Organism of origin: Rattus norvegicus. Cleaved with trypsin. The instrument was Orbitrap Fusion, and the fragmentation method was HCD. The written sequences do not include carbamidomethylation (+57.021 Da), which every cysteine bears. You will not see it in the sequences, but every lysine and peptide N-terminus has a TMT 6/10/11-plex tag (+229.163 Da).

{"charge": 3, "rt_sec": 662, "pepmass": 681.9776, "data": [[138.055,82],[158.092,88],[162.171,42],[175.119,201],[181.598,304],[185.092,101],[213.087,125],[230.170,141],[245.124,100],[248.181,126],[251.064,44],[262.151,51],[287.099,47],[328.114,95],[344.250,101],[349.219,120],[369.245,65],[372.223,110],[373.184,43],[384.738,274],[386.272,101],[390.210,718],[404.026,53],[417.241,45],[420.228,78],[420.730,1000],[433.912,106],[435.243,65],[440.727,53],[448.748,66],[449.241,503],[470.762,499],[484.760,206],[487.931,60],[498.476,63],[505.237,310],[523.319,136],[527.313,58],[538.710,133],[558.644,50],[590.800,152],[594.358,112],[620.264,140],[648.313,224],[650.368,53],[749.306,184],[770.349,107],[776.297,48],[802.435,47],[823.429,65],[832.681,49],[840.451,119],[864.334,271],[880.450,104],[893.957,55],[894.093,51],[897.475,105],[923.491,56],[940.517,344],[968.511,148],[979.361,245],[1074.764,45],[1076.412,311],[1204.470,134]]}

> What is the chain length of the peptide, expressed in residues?
Peptide length = 18 residues.

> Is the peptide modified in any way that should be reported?
No modifications to list.

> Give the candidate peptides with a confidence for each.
{"RPGANDGAPDDEDDGASR": "99%"}

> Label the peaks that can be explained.
158.092 is y1-NH3, 175.119 is y1, 185.092 is internal-PD-CO, 213.087 is internal-PD, 230.170 is tag ion, 245.124 is y2-NH3, 262.151 is y2, 287.099 is internal-NDG, 328.114 is internal-PDD, 373.184 is y4-NH3, 386.272 is b1, 390.210 is y4, 420.730 is b6++, 440.727 is b7-NH3++, 449.241 is b7++, 484.760 is b8++, 505.237 is y5, 523.319 is b3-NH3, 538.710 is y10++, 590.800 is b10++, 594.358 is b4-NH3, 620.264 is y6, 648.313 is b11++, 749.306 is y7, 770.349 is b13++, 823.429 is b6-NH3, 840.451 is b6, 864.334 is y8, 880.450 is b7-NH3, 897.475 is b7, 940.517 is a8, 968.511 is b8, 979.361 is y9, 1076.412 is y10, 1204.470 is y12